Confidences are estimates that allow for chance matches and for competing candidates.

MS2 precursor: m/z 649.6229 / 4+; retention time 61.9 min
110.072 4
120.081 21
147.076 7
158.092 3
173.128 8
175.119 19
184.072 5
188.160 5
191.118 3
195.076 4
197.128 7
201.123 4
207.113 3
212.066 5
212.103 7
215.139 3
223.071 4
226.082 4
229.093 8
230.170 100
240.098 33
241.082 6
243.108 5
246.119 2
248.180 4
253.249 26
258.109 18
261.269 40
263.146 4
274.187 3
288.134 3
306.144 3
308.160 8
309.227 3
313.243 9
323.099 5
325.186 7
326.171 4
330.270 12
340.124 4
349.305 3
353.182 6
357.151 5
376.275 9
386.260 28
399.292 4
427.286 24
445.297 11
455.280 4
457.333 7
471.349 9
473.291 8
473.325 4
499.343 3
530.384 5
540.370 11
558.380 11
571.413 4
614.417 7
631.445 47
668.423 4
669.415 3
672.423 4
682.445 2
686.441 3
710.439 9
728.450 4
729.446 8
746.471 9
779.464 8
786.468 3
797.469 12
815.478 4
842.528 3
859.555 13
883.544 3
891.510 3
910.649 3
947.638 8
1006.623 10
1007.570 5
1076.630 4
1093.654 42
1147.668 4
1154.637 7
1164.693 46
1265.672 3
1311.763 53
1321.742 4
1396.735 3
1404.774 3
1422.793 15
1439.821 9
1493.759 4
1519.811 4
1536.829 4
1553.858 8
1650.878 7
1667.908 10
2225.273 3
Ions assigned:
ion	m/z
y1 +R	175.119
y2 +V	274.187
y3 +K[TMT6plex]	631.445
y4 +D	746.471
y5 +I	859.555
y6 +F	1006.623
y7 +S	1093.654
y8 +A	1164.693
y9 +F	1311.763
y10 +Q	1439.821
y11 +N	1553.858
y12 +N	1667.908
y15 +K[TMT6plex]SL	2225.273
b2 +EQ	258.109
b4 +IK[TMT6plex]	728.450
b5 +S	815.478
y1-NH3	158.092
y3-NH3	614.417
y4-NH3	729.446
y5-NH3	842.528
y7-NH3	1076.630
y8-NH3	1147.668
y10-NH3	1422.793
y11-NH3	1536.829
y12-NH3	1650.878
b2-H2O	240.098
b2-NH3	241.082
b3-H2O	353.182
b4-H2O	710.439
b5-H2O	797.469
internal SL-CO	173.128
internal SL	201.123
internal NN	229.093
internal NQ	243.108
internal FAS-H2O	288.134
internal FAS	306.144
internal NNQ	357.151
internal K[TMT6plex]S-H2O	427.286
internal K[TMT6plex]S	445.297
internal K[TMT6plex]V	457.333
internal IK[TMT6plex]	471.349
internal DK[TMT6plex]	473.291
internal IK[TMT6plex]S-H2O	540.370
internal IK[TMT6plex]S	558.380
internal K[TMT6plex]SLN	672.423
internal QIK[TMT6plex]S	686.441
F immonium	120.081
whole tag	230.170
Putative peptide: EQIK[TMT6plex]SLNNQFASFIDK[TMT6plex]VR
Estimated confidence: 0.99
Formula: C111[13C]8H193N29[15N]2O33; Monoisotopic mass: 2594.4586 Da; Precursor mass error: +1.5 ppm; Explained intensity: 67%; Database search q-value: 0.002; Observed mass: 2594.462 Da; Order not fixed by the main ion series: E1-Q2

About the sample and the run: Origin (species): Lathyrus oleraceus subsp. oleraceus. Recorded for this sample: material: seed protein isolate. The digestion used trypsin. The mass spectrometer was Q Exactive.